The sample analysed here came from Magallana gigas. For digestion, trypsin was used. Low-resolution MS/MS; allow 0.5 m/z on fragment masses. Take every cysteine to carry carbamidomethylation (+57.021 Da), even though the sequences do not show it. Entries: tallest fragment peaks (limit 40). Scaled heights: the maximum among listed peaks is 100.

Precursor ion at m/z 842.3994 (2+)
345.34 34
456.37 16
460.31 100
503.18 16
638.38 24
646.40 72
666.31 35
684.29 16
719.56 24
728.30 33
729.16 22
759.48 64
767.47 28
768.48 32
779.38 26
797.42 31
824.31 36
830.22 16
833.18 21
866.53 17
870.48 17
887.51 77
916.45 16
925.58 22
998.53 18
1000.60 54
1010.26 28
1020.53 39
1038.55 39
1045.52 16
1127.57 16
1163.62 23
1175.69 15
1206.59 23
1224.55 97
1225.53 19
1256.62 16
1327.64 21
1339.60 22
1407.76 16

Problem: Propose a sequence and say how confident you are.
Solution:
- EFDEYIQLWDPTK [almost certain, 99%]

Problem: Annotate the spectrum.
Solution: 460.31 y4, 1224.55 b9, 887.51 y7, 646.40 y5, 759.48 y6, 1000.60 y8, 1020.53 b8-H2O, 1038.55 b8, 666.31 b5-H2O, 345.34 y3, 797.42 b6, 779.38 b6-H2O, 1206.59 b9-H2O, 1163.62 y9, 1339.60 b10, 925.58 b7, 1225.53 b9 13C, 870.48 y7-NH3, 503.18 b4-H2O, 1407.76 y11, 684.29 b5

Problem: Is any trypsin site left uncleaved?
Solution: Missed sites: 0.